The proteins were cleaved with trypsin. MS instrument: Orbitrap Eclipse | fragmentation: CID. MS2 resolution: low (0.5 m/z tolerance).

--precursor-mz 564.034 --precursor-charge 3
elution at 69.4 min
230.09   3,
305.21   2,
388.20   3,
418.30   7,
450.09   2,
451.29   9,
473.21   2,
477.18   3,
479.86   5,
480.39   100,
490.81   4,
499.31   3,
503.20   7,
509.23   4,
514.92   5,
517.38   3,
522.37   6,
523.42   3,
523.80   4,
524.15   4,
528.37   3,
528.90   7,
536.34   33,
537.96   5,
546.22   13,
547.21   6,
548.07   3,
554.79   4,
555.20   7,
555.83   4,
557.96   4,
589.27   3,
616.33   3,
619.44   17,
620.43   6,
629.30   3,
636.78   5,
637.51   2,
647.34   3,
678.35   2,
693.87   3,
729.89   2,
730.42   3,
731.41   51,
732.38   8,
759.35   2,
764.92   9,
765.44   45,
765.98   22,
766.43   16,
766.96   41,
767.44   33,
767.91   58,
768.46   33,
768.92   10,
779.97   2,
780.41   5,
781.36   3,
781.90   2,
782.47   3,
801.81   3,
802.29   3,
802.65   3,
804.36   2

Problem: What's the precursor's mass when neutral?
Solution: The m/z less the proton mass (1.00728), all multiplied by 3, is 1689.080 Da.

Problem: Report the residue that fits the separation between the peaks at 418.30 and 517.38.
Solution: The interval measures 99.08 and matches valine (V), residue mass 99.07.

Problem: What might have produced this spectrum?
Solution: (tmtpro)-IVVDALRPAK(tmtpro)
Probability correct: 99%

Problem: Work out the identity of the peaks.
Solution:
451.29  y1
522.37  y2
619.44  y3
480.39  y6²⁺
418.30  b1
517.38  b2
731.41  b4
536.34  b7²⁺
499.31  b2-H2O
732.38  b4 13C

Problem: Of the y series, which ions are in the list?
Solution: y1, y2, y3 and y6.

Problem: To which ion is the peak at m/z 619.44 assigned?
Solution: The ion y3 gives the peak at m/z 619.44; it corresponds to the last 3 residues (PAK), charge 1+.

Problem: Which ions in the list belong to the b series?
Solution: b1, b2, b4 and b7.